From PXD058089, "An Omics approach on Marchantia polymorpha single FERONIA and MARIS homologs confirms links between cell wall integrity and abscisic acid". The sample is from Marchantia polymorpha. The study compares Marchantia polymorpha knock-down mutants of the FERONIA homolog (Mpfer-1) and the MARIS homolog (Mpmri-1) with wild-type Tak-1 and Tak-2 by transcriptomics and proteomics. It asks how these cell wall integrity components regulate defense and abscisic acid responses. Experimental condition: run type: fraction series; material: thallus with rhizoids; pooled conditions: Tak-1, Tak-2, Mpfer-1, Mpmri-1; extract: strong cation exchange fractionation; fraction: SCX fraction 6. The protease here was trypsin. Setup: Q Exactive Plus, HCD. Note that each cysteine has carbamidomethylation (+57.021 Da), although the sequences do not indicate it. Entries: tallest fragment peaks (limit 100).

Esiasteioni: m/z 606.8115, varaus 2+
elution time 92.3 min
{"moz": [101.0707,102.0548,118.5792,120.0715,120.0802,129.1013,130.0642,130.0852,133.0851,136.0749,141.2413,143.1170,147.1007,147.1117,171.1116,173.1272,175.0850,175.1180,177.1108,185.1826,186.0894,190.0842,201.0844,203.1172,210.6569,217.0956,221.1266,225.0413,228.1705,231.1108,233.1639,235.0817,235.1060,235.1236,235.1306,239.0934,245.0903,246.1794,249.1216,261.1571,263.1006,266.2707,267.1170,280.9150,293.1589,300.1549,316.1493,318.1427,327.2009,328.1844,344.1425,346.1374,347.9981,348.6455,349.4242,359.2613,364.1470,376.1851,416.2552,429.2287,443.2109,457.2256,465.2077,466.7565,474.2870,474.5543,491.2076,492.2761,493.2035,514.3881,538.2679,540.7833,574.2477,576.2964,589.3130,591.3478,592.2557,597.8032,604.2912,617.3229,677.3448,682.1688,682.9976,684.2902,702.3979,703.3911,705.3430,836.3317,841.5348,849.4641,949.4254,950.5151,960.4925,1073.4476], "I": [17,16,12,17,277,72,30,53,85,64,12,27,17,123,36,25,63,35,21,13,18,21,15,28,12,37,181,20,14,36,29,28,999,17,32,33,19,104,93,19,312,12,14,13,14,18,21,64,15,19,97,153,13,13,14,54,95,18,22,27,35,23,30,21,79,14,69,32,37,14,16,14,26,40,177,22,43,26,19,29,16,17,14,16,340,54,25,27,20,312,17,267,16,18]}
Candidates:
1. DFTFIDDIVK: confident
PTMs: none
Theoretical neutral mass: 1211.6074 Da
Error: +0.9 ppm
Source protein: UDP-glucuronate 4-epimerase (AXG93_2964s1240, A0A176VJW3)
Residues: 345-354
Observed mass: 1211.608 Da
Peaks accounted for: 120.0802 (imm. F), 129.1013 (y1-H2O), 130.0852 (y1-NH3), 147.1117 (y1), 221.1266 (internal-FT-CO), 228.1705 (y2-H2O), 231.1108 (internal-FT-H2O), 233.1639 (internal-FI-CO), 235.1060 (a2), 245.0903 (b2-H2O), 246.1794 (y2), 249.1216 (internal-FT), 261.1571 (internal-FI), 263.1006 (b2), 328.1844 (internal-DIV), 344.1425 (internal-IDD), 346.1374 (b3-H2O), 359.2613 (y3), 364.1470 (b3), 376.1851 (internal-FID), 443.2109 (internal-DDIV), 457.2256 (internal-IDDI), 466.7565 (y8-H2O^2), 474.2870 (y4), 491.2076 (internal-FIDD), 493.2035 (b4-H2O), 540.7833 (y9-NH3^2), 589.3130 (y5), 597.8032 (p-H2O^2), 702.3979 (y6), 836.3317 (b7-H2O), 849.4641 (y7), 949.4254 (b8-H2O), 950.5151 (y8)